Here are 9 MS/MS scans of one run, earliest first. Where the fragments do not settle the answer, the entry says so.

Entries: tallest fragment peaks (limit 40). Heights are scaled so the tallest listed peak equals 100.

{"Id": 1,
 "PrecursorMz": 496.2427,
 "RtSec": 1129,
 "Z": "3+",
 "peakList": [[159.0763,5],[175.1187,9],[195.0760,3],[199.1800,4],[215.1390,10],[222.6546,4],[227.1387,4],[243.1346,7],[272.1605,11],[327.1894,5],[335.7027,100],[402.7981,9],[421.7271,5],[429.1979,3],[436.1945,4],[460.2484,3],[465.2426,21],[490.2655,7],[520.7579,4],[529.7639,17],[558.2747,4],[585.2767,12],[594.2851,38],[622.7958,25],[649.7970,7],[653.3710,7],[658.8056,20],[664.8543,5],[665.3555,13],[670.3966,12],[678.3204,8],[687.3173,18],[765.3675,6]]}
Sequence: [+57.0215]-LEEESGDPELRR, probability 40% / LEE[+57.0215]ESGDPELRR, probability 30% / other, probability 30%
Ion assignments for the first candidate: 175.1187 (y1), 222.6546 (y3++), 670.3966 (y5), 335.7027 (y5++), 421.7271 (y7++), 465.2426 (y8++), 529.7639 (y9++), 594.2851 (y10++), 658.8056 (y11++), 429.1979 (b3), 653.3710 (y5-NH3), 327.1894 (y5-NH3++), 520.7579 (y9-H2O++), 585.2767 (y10-H2O++), 649.7970 (y11-H2O++), 272.1605 (a2), 215.1390 (int EL-CO), 243.1346 (int EL)

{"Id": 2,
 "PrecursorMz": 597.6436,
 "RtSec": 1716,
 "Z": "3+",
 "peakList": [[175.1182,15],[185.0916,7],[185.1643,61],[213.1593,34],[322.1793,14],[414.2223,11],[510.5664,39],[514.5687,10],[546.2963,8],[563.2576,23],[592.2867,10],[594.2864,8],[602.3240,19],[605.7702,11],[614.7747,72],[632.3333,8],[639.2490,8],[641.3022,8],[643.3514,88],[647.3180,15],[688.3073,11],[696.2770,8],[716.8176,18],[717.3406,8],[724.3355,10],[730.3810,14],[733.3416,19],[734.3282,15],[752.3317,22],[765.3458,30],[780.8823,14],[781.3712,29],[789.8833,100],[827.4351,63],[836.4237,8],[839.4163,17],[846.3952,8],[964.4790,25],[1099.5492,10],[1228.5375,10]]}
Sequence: LVLGDH[+57.0215]GSQPSPSNVAR, probability 75% / other, probability 25%
Ion assignments: 175.1182 (y1), 546.2963 (y5), 643.3514 (y6), 322.1793 (y6++), 730.3810 (y7), 827.4351 (y8), 414.2223 (y8++), 1099.5492 (y11), 647.3180 (y12++), 733.3416 (y14++), 789.8833 (y15++), 839.4163 (y16++), 213.1593 (b2), 836.4237 (b8), 964.4790 (b9), 724.3355 (y14-H2O++), 780.8823 (y15-H2O++), 781.3712 (y15-NH3++), 185.1643 (a2), 185.0916 (int PS)

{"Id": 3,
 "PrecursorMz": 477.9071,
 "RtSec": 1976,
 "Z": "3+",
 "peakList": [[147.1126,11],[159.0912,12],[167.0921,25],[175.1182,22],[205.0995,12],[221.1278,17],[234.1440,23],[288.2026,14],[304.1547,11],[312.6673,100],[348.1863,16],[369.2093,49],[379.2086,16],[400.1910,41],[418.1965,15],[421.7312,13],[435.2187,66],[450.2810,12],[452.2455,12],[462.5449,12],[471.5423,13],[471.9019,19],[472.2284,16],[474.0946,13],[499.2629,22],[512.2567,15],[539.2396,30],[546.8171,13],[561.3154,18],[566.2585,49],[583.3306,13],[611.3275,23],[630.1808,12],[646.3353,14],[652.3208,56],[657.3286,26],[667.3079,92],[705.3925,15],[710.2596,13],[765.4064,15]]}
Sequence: [+57.0215]-ALHC[+57.0215]LLTMSNSK, probability 35% / ALH[+57.0215]C[+57.0215]LLTMSNSK, probability 35% / other, probability 30%
Ion assignments for the first candidate: 147.1126 (y1), 234.1440 (y2), 348.1863 (y3), 435.2187 (y4), 566.2585 (y5), 667.3079 (y6), 379.2086 (b3), 539.2396 (b4), 652.3208 (b5), 765.4064 (b6), 418.1965 (y4-NH3), 471.9019 (prec-H2O+++), 472.2284 (prec-NH3+++)

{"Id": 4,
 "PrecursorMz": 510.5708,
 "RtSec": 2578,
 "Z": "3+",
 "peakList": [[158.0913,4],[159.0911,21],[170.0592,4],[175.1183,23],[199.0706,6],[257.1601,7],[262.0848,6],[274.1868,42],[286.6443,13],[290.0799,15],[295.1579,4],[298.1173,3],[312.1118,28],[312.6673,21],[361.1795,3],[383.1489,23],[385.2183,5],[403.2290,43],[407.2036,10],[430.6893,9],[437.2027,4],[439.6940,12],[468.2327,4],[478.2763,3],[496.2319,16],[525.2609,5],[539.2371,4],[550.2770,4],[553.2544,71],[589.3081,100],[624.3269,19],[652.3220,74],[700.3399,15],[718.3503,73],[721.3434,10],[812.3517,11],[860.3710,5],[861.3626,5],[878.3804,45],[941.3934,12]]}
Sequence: [+43.0058]-MHALGVC[+57.0215]EWEVR, probability 85% / other, probability 15%
Ion assignments: 175.1183 (y1), 274.1868 (y2), 403.2290 (y3), 589.3081 (y4), 295.1579 (y4++), 718.3503 (y5), 878.3804 (y6), 439.6940 (y6++), 312.1118 (b2), 383.1489 (b3), 496.2319 (b4), 553.2544 (b5), 652.3220 (b6), 812.3517 (b7), 941.3934 (b8), 158.0913 (y1-NH3), 257.1601 (y2-NH3), 385.2183 (y3-H2O), 286.6443 (y4-NH3++), 700.3399 (y5-H2O), 860.3710 (y6-H2O), 430.6893 (y6-H2O++), 525.2609 (a5), 624.3269 (a6), 262.0848 (int C[+57.0215]E-CO), 290.0799 (int C[+57.0215]E), 159.0911 (immonium W)

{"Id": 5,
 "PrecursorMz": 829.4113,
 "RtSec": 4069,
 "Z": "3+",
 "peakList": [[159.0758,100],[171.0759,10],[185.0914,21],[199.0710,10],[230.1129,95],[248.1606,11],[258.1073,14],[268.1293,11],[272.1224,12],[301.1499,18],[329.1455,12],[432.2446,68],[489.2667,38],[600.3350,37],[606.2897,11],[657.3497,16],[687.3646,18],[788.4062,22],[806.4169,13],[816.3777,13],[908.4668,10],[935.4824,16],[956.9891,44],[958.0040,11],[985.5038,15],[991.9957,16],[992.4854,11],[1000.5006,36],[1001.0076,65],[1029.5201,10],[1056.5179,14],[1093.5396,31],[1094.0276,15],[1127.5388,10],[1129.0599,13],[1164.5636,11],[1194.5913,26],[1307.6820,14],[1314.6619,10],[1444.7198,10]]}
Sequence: SAAAE[+57.0215]SPSAVNHLTSAFTSPAPSTK, probability 90%
Ion assignments: 248.1606 (y2), 432.2446 (y4), 600.3350 (y6), 687.3646 (y7), 788.4062 (y8), 935.4824 (y9), 1093.5396 (y11), 1194.5913 (y12), 1307.6820 (y13), 1444.7198 (y14), 908.4668 (y18++), 956.9891 (y19++), 1000.5006 (y20++), 1129.0599 (y22++), 1164.5636 (y23++), 159.0758 (b2), 230.1129 (b3), 301.1499 (b4), 992.4854 (b20++), 991.9957 (y20-NH3++), 185.0914 (int SP), 258.1073 (int AE[+57.0215]), 272.1224 (int SPS), 329.1455 (int AAE[+57.0215]), 1001.0076 (y20++ isotope)

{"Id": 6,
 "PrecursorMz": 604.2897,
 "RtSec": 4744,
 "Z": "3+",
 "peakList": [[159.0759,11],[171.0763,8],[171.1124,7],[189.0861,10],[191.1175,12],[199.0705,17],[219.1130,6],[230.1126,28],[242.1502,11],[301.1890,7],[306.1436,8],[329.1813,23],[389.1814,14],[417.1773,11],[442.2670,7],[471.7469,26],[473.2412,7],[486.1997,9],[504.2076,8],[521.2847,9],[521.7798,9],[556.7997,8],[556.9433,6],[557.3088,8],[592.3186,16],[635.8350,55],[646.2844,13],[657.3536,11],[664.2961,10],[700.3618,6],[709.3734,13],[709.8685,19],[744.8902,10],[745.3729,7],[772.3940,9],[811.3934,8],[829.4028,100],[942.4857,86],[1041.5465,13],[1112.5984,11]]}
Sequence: no peptide assigned

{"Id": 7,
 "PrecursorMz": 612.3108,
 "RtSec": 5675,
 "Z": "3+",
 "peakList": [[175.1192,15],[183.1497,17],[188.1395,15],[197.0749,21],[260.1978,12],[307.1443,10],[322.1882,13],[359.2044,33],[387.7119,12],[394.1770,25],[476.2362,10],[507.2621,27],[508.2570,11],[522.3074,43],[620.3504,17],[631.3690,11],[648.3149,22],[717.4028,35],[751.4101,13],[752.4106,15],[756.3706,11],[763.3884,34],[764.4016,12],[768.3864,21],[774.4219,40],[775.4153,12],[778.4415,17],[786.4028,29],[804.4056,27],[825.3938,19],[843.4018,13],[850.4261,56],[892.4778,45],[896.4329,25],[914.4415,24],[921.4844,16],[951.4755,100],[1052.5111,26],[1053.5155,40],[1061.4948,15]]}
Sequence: ALHE[+57.0215]TFSAFGPILSC[+57.0215]K, probability 55% / ALH[+57.0215]ETFSAFGPILSC[+57.0215]K, probability 15% / other, probability 30%
Ion assignments for the first candidate: 307.1443 (y2), 394.1770 (y3), 507.2621 (y4), 620.3504 (y5), 717.4028 (y6), 359.2044 (y6++), 774.4219 (y7), 387.7119 (y7++), 921.4844 (y8), 322.1882 (b3), 508.2570 (b4), 756.3706 (b6), 843.4018 (b7), 914.4415 (b8), 825.3938 (b7-H2O), 896.4329 (b8-H2O)

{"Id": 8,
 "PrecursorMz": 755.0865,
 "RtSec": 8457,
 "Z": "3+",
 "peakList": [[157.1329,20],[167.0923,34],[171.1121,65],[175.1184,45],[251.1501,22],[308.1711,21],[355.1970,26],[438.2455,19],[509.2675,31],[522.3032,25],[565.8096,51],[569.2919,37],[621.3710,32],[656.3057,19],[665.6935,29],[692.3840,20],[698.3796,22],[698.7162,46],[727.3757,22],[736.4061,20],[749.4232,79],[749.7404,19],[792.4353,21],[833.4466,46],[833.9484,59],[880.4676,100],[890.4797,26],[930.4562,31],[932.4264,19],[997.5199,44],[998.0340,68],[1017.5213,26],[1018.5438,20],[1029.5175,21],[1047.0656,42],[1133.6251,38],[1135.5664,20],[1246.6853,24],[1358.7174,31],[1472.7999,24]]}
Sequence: AVVTNLH[+57.0215]LLDLHMQVSLFR, probability 90%
Ion assignments: 175.1184 (y1), 522.3032 (y4), 621.3710 (y5), 749.4232 (y6), 880.4676 (y7), 1017.5213 (y8), 509.2675 (y8++), 565.8096 (y9++), 1358.7174 (y11), 736.4061 (y12++), 833.4466 (y13++), 1047.0656 (y17++), 698.3796 (y17+++), 171.1121 (b2), 792.4353 (b7), 1133.6251 (b10), 692.3840 (b12++), 251.1501 (int LH), 308.1711 (int LH[+57.0215]), 698.7162 (y17+++ isotope), 833.9484 (y13++ isotope)

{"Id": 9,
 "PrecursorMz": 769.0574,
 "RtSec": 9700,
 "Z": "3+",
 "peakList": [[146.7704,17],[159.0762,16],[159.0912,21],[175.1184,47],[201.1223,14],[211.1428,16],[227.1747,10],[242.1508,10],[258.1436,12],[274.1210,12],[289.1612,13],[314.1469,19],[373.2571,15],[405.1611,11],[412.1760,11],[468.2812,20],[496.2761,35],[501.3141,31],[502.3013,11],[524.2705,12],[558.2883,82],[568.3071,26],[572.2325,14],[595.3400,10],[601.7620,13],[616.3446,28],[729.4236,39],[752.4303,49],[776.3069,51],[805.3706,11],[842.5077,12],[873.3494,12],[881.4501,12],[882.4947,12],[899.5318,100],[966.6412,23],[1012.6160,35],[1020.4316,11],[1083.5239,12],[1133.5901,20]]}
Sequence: [+57.0215]-STQSEADPFC[+57.0215]LLGLLDVLNR, probability 50% / STQSE[+57.0215]ADPFC[+57.0215]LLGLLDVLNR, probability 20% / other, probability 30%
Ion assignments for the first candidate: 175.1184 (y1), 289.1612 (y2), 501.3141 (y4), 616.3446 (y5), 729.4236 (y6), 842.5077 (y7), 899.5318 (y8), 1012.6160 (y9), 776.3069 (b7), 873.3494 (b8), 1020.4316 (b9), 882.4947 (y8-NH3), 572.2325 (b5-H2O), 227.1747 (int LL), 274.1210 (int C[+57.0215]L), 405.1611 (int PFC[+57.0215])

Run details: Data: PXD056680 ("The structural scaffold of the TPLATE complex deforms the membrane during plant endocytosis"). Sample source (organism): Arabidopsis thaliana. The peptides result from digestion with trypsin.